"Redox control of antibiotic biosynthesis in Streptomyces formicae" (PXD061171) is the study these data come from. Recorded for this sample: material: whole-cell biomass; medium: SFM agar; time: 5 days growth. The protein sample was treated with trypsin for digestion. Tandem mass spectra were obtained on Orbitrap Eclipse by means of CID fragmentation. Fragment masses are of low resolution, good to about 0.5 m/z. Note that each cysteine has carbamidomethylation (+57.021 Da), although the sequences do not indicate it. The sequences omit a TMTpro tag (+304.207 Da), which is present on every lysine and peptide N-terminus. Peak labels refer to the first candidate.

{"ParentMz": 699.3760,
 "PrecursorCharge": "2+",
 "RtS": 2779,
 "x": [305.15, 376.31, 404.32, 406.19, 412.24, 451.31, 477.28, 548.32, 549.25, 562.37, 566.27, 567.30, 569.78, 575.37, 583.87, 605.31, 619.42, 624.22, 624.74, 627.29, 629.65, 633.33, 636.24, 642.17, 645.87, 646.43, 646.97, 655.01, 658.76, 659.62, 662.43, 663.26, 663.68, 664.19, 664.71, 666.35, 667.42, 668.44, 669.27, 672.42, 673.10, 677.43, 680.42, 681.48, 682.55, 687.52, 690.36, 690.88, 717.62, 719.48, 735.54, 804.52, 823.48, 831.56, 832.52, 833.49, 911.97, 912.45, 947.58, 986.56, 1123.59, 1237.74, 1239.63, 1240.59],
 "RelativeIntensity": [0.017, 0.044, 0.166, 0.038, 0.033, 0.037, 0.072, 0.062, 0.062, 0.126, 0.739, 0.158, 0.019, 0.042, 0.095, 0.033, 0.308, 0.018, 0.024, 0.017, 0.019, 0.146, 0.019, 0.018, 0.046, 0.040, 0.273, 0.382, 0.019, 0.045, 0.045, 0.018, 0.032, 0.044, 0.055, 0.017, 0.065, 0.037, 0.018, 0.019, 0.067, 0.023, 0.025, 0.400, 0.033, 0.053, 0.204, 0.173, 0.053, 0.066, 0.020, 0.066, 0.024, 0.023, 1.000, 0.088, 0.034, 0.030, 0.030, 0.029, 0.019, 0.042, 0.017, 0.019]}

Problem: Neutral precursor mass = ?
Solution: Neutral mass: 1396.737 Da; formula: (m/z − 1.00728) × 2.

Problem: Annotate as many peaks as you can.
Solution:
412.24: y4
566.27: y6 +PG
823.48: y9 +SGI
575.37: b4
719.48: b6 +SG
832.52: b7 +I
986.56: b9 +PG
562.37: b10++ +H
1237.74: b11 +N
619.42: b11++
655.01: b12++ +A
451.31: y5-H2O
548.32: y6-H2O
804.52: a7
690.36: precursor-H2O++
567.30: y6 iso1
833.49: b7 iso1

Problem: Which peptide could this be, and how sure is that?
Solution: GGGVSGIPGHNAA
Est. probability: 99%
Alternative assignments: n/a